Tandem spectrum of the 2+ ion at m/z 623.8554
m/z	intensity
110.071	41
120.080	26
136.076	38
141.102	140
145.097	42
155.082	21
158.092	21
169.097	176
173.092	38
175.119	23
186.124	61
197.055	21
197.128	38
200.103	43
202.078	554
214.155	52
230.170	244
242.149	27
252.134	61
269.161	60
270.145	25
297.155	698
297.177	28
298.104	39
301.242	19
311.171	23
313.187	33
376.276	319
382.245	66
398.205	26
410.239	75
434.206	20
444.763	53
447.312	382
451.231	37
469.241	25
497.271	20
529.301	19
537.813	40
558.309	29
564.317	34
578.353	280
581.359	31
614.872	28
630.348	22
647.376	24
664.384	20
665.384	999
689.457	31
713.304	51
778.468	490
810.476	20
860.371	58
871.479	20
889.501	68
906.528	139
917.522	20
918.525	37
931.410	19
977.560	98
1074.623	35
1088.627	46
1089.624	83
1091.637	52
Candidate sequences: {"ATPAQISMAK[TMT6plex]": 0.99}
Mods: a TMT 6/10/11-plex tag on K10
Elemental formula: C51[13C]4H96N13[15N]O16S
Monoisotopic mass: 1245.6954 Da
Precursor mass error: +0.7 ppm
Explained intensity: 74%
Bond coverage: 8 of 9
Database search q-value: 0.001
Residues the ladder does not order: A1-T2
What each peak is:
141.102  internal-PA-CO
145.097  a2
155.082  b2-H2O
169.097  internal-PA
173.092  b2
200.103  internal-AQ
230.170  cleaved tag
242.149  a3
252.134  b3-H2O
270.145  b3
297.155  internal-PAQ
313.187  internal-AQI
376.276  y1
398.205  internal-TPAQ
410.239  internal-PAQI
444.763  y6-H2O++
447.312  y2
451.231  b5-H2O
469.241  b5
497.271  internal-PAQIS
529.301  y8-NH3++
537.813  y8++
564.317  b6-H2O
578.353  y3
647.376  y4-H2O
665.384  y4
778.468  y5
889.501  y6-NH3
906.528  y6
977.560  y7
1074.623  y8

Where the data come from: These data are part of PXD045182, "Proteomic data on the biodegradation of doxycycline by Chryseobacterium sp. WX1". Species: Chryseobacterium sp. P567. Sample details: strain: WX1; material: cells; time: 24 h; medium: doxycycline degradation medium. The protease used was trypsin. MS/MS on Orbitrap Exploris 480, fragmentation by HCD.